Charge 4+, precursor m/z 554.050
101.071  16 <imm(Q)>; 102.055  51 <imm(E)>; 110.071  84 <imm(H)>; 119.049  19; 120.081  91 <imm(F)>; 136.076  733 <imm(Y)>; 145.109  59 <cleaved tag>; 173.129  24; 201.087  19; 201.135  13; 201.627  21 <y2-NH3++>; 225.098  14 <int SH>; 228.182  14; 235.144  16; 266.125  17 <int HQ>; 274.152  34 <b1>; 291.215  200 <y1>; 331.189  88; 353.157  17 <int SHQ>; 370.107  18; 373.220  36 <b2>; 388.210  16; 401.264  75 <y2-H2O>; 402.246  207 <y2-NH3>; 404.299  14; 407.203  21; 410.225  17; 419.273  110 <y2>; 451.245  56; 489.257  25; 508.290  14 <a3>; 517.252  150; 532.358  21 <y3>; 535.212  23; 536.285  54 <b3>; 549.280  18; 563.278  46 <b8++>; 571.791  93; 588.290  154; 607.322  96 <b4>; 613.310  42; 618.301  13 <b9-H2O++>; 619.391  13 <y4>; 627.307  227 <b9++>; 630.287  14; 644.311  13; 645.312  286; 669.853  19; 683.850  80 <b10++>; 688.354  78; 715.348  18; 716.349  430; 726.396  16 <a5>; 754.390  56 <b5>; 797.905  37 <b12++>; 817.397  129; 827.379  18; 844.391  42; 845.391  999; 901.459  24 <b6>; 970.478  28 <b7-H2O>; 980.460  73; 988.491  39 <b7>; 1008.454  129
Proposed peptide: [iTRAQ4plex]-EVYAFFSHQLLDSLQK[iTRAQ4plex]
Chance of being right: 0.99
Chemical formula: C98[13C]6H157N23[15N]2O28
Calculated monoisotopic mass: 2212.1772 Da
Source protein: Dynein axonemal heavy chain 8 (Dnah8, Q91XQ0)
Species: Mus musculus

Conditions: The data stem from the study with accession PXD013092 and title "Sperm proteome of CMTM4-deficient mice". Source organism: Mus musculus. Sample details: material: sperm; itraq mix: Cmtm4 knockout and wild type. Protein cleavage by trypsin. MS/MS acquired on Q Exactive.